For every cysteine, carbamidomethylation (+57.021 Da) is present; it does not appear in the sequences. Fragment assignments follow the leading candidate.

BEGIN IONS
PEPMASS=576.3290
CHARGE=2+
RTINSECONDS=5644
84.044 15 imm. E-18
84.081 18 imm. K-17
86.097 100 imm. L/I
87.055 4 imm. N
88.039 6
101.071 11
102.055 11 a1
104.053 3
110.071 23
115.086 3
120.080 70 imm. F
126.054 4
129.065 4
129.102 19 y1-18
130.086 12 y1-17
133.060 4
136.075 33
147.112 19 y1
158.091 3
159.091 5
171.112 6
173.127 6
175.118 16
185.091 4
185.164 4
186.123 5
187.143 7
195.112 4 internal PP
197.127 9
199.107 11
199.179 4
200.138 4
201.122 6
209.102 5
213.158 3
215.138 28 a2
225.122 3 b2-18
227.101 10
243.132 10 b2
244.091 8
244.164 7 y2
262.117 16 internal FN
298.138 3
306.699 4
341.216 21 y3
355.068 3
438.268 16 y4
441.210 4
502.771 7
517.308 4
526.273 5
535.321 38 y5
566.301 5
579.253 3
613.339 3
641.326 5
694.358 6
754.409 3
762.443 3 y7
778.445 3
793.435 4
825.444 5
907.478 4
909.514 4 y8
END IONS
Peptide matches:
* ELFNIPPPPK (99%)
Modifications: none
Theoretical neutral mass: 1150.6386 Da
Intensity explained: 60%
Backbone bonds with an ion: 7 of 9
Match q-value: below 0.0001
From protein: Proteoglycan 4-like (LOC115566136, A0A671XEP0)
Taxon: Sparus aurata
Precursor neutral mass: 1150.643 Da

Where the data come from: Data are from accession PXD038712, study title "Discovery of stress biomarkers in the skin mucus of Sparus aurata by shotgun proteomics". The sample under study is from Sparus aurata. Sample details: material: skin mucus; treatment: hypoxia. Enzymatic digestion was performed using trypsin. Data acquired on Q Exactive.